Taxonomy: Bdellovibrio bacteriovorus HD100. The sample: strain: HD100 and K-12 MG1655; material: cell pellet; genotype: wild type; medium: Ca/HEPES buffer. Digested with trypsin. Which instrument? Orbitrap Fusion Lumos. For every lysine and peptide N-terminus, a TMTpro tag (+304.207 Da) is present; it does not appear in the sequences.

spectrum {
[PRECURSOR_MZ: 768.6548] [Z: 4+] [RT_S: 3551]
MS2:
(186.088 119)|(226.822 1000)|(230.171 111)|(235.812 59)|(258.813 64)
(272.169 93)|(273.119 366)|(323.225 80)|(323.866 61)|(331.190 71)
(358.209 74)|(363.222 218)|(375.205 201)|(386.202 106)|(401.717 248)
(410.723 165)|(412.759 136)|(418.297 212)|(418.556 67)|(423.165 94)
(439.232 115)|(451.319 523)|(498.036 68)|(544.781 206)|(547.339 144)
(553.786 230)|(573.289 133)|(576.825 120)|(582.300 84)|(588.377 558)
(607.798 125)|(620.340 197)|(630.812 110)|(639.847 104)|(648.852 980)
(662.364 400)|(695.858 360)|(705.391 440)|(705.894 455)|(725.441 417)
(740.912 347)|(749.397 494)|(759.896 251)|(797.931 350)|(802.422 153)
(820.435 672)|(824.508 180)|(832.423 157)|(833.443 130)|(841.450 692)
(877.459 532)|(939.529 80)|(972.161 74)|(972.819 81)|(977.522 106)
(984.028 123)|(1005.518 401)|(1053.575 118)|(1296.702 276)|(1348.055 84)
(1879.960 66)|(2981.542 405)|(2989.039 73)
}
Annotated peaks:
* 451.32 = y1+ +K
* 588.38 = y2+ +H
* 725.44 = y3+ +H
* 363.22 = y3++
* 824.51 = y4+ +V
* 412.76 = y4++
* 939.53 = y5+ +D
* 1053.58 = y6+ +N
* 576.83 = y7++ +V
* 620.34 = y8++ +S
* 1296.70 = y9+ +G
* 648.85 = y9++
* 705.39 = y10++ +I
* 740.91 = y11++ +A
* 797.93 = y12++ +N
* 841.45 = y13++ +S
* 418.30 = b1+ +I
* 547.34 = b2+ +E
* 662.36 = b3+ +D
* 749.40 = b4+ +S
* 820.44 = b5+ +A
* 877.46 = b6+ +G
* 1005.52 = b7+ +Q
* 639.85 = y9-H2O++
* 802.42 = b5-H2O+
* 977.52 = a7+
* 186.09 = GQ internal
* 273.12 = TGN internal
* 386.20 = TGNI internal
* 705.89 = y10++ M+1
Candidate peptides:
1. IEDSAGQTGNISNAIGSVNDVHHK 0.99
Mods: only the fixed ones; Chemical formula: C117[13C]14H213N35[15N]4O45; Intensity explained: 65%; Bond coverage: 20 of 23; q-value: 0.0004; Source protein: Cell wall surface anchor family protein (Bd1712, Q6MMC4); Protein's organism: Bdellovibrio bacteriovorus; Observed mass: 3070.590 Da; Order not fixed by the main ion series: T8-I11